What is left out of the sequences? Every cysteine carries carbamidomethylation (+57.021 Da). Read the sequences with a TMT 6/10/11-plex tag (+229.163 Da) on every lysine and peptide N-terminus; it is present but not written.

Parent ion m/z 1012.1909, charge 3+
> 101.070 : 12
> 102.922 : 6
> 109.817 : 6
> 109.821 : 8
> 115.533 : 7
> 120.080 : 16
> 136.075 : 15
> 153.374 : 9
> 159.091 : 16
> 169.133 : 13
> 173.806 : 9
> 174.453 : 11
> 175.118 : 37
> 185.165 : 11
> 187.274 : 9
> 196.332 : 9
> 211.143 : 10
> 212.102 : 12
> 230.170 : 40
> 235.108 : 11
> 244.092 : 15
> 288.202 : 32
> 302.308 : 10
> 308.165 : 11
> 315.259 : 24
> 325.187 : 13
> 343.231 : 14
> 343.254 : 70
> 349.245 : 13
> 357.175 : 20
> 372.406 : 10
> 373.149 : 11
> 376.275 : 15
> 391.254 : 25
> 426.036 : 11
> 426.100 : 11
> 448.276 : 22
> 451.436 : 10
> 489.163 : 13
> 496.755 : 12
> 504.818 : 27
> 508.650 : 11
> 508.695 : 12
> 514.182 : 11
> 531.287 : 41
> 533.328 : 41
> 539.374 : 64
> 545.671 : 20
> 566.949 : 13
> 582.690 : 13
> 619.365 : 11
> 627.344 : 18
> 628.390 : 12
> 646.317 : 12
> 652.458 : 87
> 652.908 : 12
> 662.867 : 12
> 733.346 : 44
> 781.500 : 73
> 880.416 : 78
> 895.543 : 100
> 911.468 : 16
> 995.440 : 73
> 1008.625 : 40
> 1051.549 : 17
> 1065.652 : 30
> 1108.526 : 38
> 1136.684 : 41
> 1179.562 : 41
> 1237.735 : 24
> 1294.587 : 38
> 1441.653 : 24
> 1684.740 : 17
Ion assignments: 175.118 is y1 +R; 288.202 is y2 +I; 531.287 is y4 +NE; 646.317 is y5 +D; 733.346 is y6 +S; 880.416 is y7 +F; 995.440 is y8 +D; 1108.526 is y9 +I; 1179.562 is y10 +A; 1294.587 is y11 +D; 1441.653 is y12 +F; 1684.740 is y14 +DQ; 343.254 is b1 +I; 539.374 is b3 +PV; 652.458 is b4 +I; 781.500 is b5 +E; 895.543 is b6 +N; 1008.625 is b7 +L; 1065.652 is b8 +G; 1136.684 is b9 +A; 1237.735 is b10 +T; 315.259 is a1; 235.108 is internal-FS; 244.092 is internal-EN; 357.175 is internal-IEN; 101.070 is Q immonium; 120.080 is F immonium; 230.170 is cleaved tag
Call: IPVIENLGATLDQFDAIDFSDNEIR
Confidence: 99%
PTMs: only the fixed ones
Mass error: +0.4 ppm
Matched intensity: 66%
Protein match: U2A'/phosphoprotein 32 family A C-terminal domain-containing protein (SNRPA1, A0ABI7WF99)
Protein positions: 31-55
Precursor neutral mass: 3033.551 Da
Residues the ladder does not order: P2-V3, D12-Q13, N22-E23

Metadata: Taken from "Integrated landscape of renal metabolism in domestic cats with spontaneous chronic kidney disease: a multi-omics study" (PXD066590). Organism(s): Felis catus. Recorded for this sample: material: kidney cortex. The digesting enzyme was trypsin. Data were collected on Orbitrap Fusion Lumos.